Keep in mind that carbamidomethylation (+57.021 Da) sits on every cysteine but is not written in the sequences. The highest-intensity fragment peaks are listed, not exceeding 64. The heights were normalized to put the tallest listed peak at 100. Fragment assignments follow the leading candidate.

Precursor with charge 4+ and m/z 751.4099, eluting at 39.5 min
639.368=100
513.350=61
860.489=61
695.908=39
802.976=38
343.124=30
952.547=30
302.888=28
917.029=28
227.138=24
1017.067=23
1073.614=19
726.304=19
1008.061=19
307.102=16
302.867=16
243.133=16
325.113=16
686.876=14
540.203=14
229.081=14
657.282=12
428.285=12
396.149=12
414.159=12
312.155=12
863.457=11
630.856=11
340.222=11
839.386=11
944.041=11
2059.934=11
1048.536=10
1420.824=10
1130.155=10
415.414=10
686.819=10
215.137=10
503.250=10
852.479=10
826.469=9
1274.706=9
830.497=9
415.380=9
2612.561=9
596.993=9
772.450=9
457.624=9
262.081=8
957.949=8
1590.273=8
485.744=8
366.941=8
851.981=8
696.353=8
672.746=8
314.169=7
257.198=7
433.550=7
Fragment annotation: 639.368 -> y(11)(2+); 513.350 -> y(4); 860.489 -> y(15)(2+); 695.908 -> y(12)(2+); 802.976 -> y(14)(2+); 343.124 -> b(3); 952.547 -> y(17)(2+); 917.029 -> y(16)(2+); 1017.067 -> y(18)(2+); 1073.614 -> y(19)(2+); 726.304 -> b(8)-H2O; 1008.061 -> y(18)-H2O(2+); 243.133 -> int. LE; 325.113 -> b(3)-H2O; 540.203 -> b(6)-H2O; 229.081 -> b(2); 657.282 -> b(7); 396.149 -> b(4)-H2O; 414.159 -> b(4); 630.856 -> y(11)-NH3(2+); 839.386 -> b(9)-H2O; 944.041 -> y(17)-NH3(2+); 1130.155 -> y(20)(2+); 215.137 -> int. TI; 852.479 -> y(15)-NH3(2+) isotope; 826.469 -> y(7); 851.981 -> y(15)-NH3(2+); 314.169 -> int. LEA
Best hit: [Acetyl]-EGNASGVSLLEALDTILPPTRPTDKPLR
Assignment confidence: fair, 80%
Observed mass: 3001.610 Da

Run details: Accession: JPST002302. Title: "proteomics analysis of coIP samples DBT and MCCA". Origin (species): Mus musculus. Recorded for this sample: treatment: anti-MCCA antibody pull-down. The digestion used trypsin. Mass spectrometer Q Exactive, fragmentation HCD.